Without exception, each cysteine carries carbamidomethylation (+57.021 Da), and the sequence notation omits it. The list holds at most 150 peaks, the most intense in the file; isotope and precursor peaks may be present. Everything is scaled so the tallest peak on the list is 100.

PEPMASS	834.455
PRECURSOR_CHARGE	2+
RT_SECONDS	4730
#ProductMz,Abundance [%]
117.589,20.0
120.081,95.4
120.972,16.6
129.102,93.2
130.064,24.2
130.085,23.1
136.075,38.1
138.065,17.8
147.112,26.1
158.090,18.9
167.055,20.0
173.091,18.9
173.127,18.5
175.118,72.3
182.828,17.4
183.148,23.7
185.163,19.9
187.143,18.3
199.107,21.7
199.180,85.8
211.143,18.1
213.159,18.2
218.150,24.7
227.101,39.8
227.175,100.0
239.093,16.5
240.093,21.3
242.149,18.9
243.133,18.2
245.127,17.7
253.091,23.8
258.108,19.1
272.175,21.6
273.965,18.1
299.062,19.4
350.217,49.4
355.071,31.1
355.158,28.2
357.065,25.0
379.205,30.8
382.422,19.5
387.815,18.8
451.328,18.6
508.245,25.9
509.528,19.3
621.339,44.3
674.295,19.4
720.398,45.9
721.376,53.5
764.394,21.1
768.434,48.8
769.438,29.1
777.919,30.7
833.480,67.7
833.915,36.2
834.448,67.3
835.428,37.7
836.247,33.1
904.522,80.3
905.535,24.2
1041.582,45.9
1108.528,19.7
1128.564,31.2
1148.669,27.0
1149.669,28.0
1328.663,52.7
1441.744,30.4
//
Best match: ILLGDDHALVLEGFR (99%)
Elemental formula: C76H122N20O22 | Monoisotopic mass: 1666.9043 Da | Intensity explained: 41% | Protein match: Response regulator, LuxR family (NITMOv2_4017, A0A0K2GHK1) | Order not fixed by the main ion series: G4-D6, A8-L9, G13-F14
Annotated peaks: 175.118 -> y1, 379.205 -> y3, 508.245 -> y4, 621.339 -> y5, 720.398 -> y6, 904.522 -> y8, 1041.582 -> y9, 1328.663 -> y12, 1441.744 -> y13, 721.376 -> y13++, 777.919 -> y14++, 227.175 -> b2, 764.394 -> b7, 158.090 -> y1-NH3, 199.180 -> a2, 185.163 -> LV-CO internal, 213.159 -> LV internal, 243.133 -> LE internal, 253.091 -> DH internal, 120.081 -> imm F

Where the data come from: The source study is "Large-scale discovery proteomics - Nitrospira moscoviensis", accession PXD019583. The analysed material came from Nitrospira moscoviensis. Experimental condition: run type: fraction series; strain: M-1; genome: NZ_CP011801.1; material: cells; medium: NOB mineral salts medium with nitrite; setting: membrane bioreactor, steady state; extract: soluble protein fraction, high pH reversed-phase fractionated; fraction: high pH fraction 6. Enzyme: trypsin. Spectrometer: Q Exactive.